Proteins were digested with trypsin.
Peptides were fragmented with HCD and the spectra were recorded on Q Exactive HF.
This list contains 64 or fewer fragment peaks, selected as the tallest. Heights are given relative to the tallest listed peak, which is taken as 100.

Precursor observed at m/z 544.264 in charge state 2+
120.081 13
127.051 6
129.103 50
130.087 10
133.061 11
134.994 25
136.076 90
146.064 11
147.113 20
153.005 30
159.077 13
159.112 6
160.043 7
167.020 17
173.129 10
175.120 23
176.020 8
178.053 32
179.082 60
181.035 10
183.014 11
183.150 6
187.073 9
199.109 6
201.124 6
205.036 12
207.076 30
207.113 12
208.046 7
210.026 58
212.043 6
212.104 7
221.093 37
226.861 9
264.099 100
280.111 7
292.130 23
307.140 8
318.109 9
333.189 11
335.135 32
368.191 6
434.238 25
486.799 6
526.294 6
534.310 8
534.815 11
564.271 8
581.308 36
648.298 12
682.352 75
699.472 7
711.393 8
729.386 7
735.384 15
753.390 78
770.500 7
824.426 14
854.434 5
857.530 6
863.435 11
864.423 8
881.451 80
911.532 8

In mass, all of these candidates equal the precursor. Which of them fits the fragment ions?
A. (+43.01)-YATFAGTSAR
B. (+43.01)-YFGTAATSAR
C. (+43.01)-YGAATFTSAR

(+43.01)-YGAATFTSAR, choice C.

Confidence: 85%
Labelled peaks: 175.120: y_1, 333.189: y_3, 434.238: y_4, 581.308: y_5, 682.352: y_6, 753.390: y_7, 824.426: y_8, 881.451: y_9, 207.076: b_1, 264.099: b_2, 335.135: b_3, 564.271: y_5-17, 735.384: y_7-18, 368.191: y_7-18^2+, 863.435: y_9-18, 864.423: y_9-17, 179.082: a_1, 307.140: a_3, 159.077: int. SA, 120.081: Imm-F, 136.076: Imm-Y